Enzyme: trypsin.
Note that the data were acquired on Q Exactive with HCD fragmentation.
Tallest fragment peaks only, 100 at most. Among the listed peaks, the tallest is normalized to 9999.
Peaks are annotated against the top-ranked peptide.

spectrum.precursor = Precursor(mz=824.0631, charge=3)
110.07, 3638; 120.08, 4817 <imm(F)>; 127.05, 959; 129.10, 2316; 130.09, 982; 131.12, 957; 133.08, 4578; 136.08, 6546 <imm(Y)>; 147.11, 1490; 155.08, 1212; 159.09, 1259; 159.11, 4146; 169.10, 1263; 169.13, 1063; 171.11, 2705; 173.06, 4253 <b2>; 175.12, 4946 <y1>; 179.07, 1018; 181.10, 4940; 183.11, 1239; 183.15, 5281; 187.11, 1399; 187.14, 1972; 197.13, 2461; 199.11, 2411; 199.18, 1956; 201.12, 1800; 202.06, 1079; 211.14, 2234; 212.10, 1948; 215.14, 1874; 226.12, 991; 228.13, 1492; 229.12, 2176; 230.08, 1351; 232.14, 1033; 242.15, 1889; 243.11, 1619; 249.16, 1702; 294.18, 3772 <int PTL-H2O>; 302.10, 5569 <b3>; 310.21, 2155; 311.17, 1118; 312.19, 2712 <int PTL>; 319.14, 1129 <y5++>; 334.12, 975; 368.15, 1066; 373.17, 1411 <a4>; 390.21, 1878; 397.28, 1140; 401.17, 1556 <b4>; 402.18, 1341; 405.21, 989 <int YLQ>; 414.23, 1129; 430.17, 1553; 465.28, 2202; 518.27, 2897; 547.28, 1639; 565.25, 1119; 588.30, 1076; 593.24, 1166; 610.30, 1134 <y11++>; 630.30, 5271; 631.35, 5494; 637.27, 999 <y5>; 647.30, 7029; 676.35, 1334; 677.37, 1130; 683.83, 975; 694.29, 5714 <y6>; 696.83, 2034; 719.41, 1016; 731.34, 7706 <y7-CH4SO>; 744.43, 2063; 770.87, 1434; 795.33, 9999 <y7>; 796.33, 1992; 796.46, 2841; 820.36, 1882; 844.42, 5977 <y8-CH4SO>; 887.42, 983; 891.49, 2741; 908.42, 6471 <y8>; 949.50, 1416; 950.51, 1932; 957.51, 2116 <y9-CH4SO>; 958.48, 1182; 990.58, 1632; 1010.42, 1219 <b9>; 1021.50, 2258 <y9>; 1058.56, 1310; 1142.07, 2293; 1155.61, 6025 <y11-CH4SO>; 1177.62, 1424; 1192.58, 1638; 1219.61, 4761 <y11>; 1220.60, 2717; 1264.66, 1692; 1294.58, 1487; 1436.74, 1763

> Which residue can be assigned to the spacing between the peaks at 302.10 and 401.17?
They sit 99.07 apart, and that matches valine (V) (residue mass 99.07).

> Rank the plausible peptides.
#1 GDEVQNGFYLQPTLITGNNSM[Oxidation]R (very strong)

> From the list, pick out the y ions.
y1, y5, y6, y7, y8, y9 and y11.